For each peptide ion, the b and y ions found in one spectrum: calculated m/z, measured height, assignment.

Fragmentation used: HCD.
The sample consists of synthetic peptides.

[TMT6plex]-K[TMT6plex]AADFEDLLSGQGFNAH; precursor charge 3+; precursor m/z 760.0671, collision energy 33
156.077 : 5200 (y(1))
227.114 : 1700 (y(2))
294.218 : 200 (b(1)++)
329.736 : 200 (b(2)++)
341.157 : 900 (y(3))
365.255 : 300 (b(3)++)
422.768 : 4900 (b(4)++)
488.225 : 200 (y(4))
496.302 : 500 (b(5)++)
545.247 : 700 (y(5))
560.824 : 1300 (b(6)++)
587.428 : 300 (b(1))
618.337 : 10000 (b(7)++)
673.305 : 100 (y(6))
674.879 : 6001 (b(8)++)
729.502 : 100 (b(3))
730.327 : 700 (y(7))
731.421 : 3701 (b(9)++)
774.937 : 1600 (b(10)++)
803.448 : 600 (b(11)++)
817.359 : 1200 (y(8))
844.529 : 500 (b(4))
867.477 : 800 (b(12)++)
895.988 : 1400 (b(13)++)
930.443 : 500 (y(9))
969.522 : 300 (b(14)++)
1026.544 : 700 (b(15)++)
1043.527 : 300 (y(10))
1062.062 : 700 (b(16)++)
1120.640 : 200 (b(6))
1158.554 : 100 (y(11))
1235.667 : 500 (b(7))
1348.751 : 400 (b(8))
1434.665 : 100 (y(13))
1461.835 : 200 (b(9))

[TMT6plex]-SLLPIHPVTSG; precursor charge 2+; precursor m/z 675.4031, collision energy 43
163.071 : 600 (y(2))
264.119 : 1200 (y(3))
317.202 : 2200 (b(1))
363.187 : 100 (y(4))
430.286 : 5298 (b(2))
445.787 : 400 (b(6)++)
460.240 : 500 (y(5))
543.370 : 10000 (b(3))
640.423 : 1600 (b(4))
753.507 : 2900 (b(5))
890.566 : 200 (b(6))

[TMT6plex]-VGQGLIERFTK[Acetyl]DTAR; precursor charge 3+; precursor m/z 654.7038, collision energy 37
175.119 : 5698 (y(1))
246.156 : 600 (y(2))
329.239 : 1700 (b(1))
347.204 : 10000 (y(3))
386.260 : 700 (b(2))
462.231 : 800 (y(4))
514.319 : 800 (b(3))
518.780 : 2200 (y(8)++)
541.830 : 1500 (b(8)++)
571.340 : 3899 (b(4))
615.364 : 200 (b(9)++)
632.336 : 700 (y(5))
639.844 : 200 (y(10)++)
665.888 : 700 (b(10)++)
684.424 : 4199 (b(5))
724.896 : 400 (y(12)++)
733.384 : 1400 (y(6))
750.940 : 800 (b(11)++)
788.926 : 200 (y(13)++)
797.508 : 1200 (b(6))
808.454 : 9302 (b(12)++)
817.436 : 2900 (y(14)++)
858.978 : 1100 (b(13)++)
880.452 : 2900 (y(7))
894.496 : 1600 (b(14)++)
926.551 : 700 (b(7))

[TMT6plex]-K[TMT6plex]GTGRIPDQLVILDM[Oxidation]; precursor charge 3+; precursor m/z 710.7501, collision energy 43
166.053 : 4600 (y(1))
281.080 : 3899 (y(2))
294.218 : 200 (b(1)++)
394.164 : 500 (y(3))
401.763 : 100 (b(4)++)
479.814 : 1300 (b(5)++)
536.356 : 300 (b(6)++)
584.882 : 200 (b(7)++)
587.428 : 500 (b(1))
642.395 : 10000 (b(8)++)
706.425 : 7002 (b(9)++)
762.967 : 4900 (b(10)++)
812.501 : 2400 (b(11)++)
869.043 : 400 (b(12)++)
958.620 : 100 (b(5))
983.099 : 100 (b(14)++)
1283.784 : 200 (b(8))
1411.842 : 100 (b(9))

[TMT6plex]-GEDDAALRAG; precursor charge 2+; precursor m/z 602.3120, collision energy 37
147.076 : 600 (y(2))
287.192 : 400 (b(1))
303.178 : 1600 (y(3))
416.234 : 900 (b(2))
529.277 : 3401 (b(8)++)
531.261 : 3799 (b(3))
558.336 : 10000 (y(6))
564.796 : 300 (b(9)++)
646.288 : 9502 (b(4))
673.363 : 4099 (y(7))
717.325 : 4500 (b(5))
788.362 : 9800 (b(6))
901.446 : 2200 (b(7))
917.432 : 600 (y(9))

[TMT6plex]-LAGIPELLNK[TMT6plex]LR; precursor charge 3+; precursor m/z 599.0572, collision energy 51
175.119 : 3101 (y(1))
288.203 : 700 (y(2))
343.254 : 3401 (b(1))
414.291 : 3601 (b(2))
471.313 : 10000 (b(3))
493.340 : 300 (y(6)++)
584.397 : 4399 (b(4))
606.387 : 400 (y(8)++)
645.461 : 300 (y(3))
681.450 : 100 (b(5))
759.504 : 400 (y(4))
810.492 : 1300 (b(6))
872.588 : 300 (y(5))
923.576 : 300 (b(7))
985.672 : 500 (y(6))
1036.660 : 200 (b(8))
1114.715 : 200 (y(7))
1211.767 : 1100 (y(8))

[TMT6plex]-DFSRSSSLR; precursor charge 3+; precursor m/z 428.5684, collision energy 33
175.119 : 5298 (y(1))
231.637 : 100 (y(4)++)
275.153 : 100 (y(5)++)
288.203 : 600 (y(2))
345.197 : 5400 (b(1))
353.204 : 300 (y(6)++)
368.203 : 2400 (b(4)++)
375.235 : 1801 (y(3))
396.720 : 400 (y(7)++)
411.719 : 400 (b(5)++)
455.235 : 800 (b(6)++)
462.267 : 3000 (y(4))
470.254 : 10000 (y(8)++)
492.266 : 2600 (b(2))
498.751 : 5200 (b(7)++)
549.299 : 4500 (y(5))
555.293 : 3501 (b(8)++)
579.298 : 1600 (b(3))
996.495 : 100 (b(7))

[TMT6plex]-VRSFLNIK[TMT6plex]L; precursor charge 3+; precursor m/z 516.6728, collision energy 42
132.102 : 600 (y(1))
243.174 : 2100 (b(2)++)
286.690 : 1801 (b(3)++)
329.239 : 1200 (b(1))
360.224 : 1500 (b(4)++)
416.766 : 900 (b(5)++)
473.787 : 7002 (b(6)++)
485.340 : 400 (b(2))
489.360 : 10000 (y(2))
530.329 : 1500 (b(7)++)
572.372 : 400 (b(3))
602.444 : 3000 (y(3))
610.390 : 300 (y(8)++)
716.487 : 3401 (y(4))
719.440 : 900 (b(4))
829.571 : 700 (y(5))
832.524 : 800 (b(5))
946.567 : 3201 (b(6))
976.639 : 400 (y(6))
1059.651 : 1000 (b(7))
1063.671 : 600 (y(7))

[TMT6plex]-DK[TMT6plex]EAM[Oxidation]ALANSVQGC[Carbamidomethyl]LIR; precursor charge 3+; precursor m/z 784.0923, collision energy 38
175.119 : 10000 (y(1))
288.203 : 1300 (y(2))
345.197 : 4900 (b(1))
351.731 : 1200 (b(2)++)
401.287 : 1200 (y(3))
416.252 : 7402 (b(3)++)
451.771 : 8301 (b(4)++)
525.289 : 3501 (b(5)++)
560.807 : 2200 (b(6)++)
561.318 : 2000 (y(4))
617.349 : 1200 (b(7)++)
618.339 : 3000 (y(5))
652.868 : 800 (b(8)++)
702.455 : 500 (b(2))
709.889 : 600 (b(9)++)
746.398 : 3501 (y(6))
753.405 : 400 (b(10)++)
831.498 : 2000 (b(3))
845.466 : 2000 (y(7))
902.535 : 1801 (b(4))
932.498 : 2400 (y(8))
1046.541 : 3301 (y(9))
1049.570 : 400 (b(5))
1117.578 : 3501 (y(10))
1120.607 : 400 (b(6))
1230.662 : 1400 (y(11))
1301.699 : 1600 (y(12))

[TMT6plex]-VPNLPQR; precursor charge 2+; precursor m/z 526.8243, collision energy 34
175.119 : 2400 (y(1))
329.239 : 7100 (b(1))
362.709 : 300 (y(6)++)
400.230 : 800 (y(3))
513.314 : 300 (y(4))
540.334 : 1801 (b(3))
627.357 : 200 (y(5))
653.418 : 3301 (b(4))
724.410 : 10000 (y(6))
878.530 : 700 (b(6))

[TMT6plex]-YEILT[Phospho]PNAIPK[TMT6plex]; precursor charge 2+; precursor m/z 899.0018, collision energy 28
376.276 : 500 (y(1))
393.234 : 800 (b(1))
473.328 : 10000 (y(2))
522.276 : 1600 (b(2))
586.413 : 700 (y(3))
635.360 : 1500 (b(3))
657.450 : 400 (y(4))
748.444 : 1400 (b(4))
771.493 : 200 (y(5))
868.545 : 5200 (y(6))
1140.554 : 200 (b(7))
1162.643 : 100 (y(8))
1211.591 : 300 (b(8))
1324.675 : 700 (b(9))

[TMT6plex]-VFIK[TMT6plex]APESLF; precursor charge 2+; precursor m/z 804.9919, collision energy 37
166.086 : 300 (y(1))
279.170 : 300 (y(2))
329.239 : 5000 (b(1))
476.307 : 4700 (b(2))
509.347 : 5601 (b(5)++)
557.873 : 500 (b(6)++)
589.391 : 3201 (b(3))
592.298 : 1300 (y(5))
622.394 : 8301 (b(7)++)
663.335 : 500 (y(6))
665.910 : 10000 (b(8)++)
722.452 : 3601 (b(9)++)
946.649 : 2200 (b(4))
1017.686 : 1600 (b(5))
1020.593 : 3101 (y(7))
1133.677 : 1600 (y(8))
1243.781 : 400 (b(7))
1280.745 : 3501 (y(9))
1330.813 : 200 (b(8))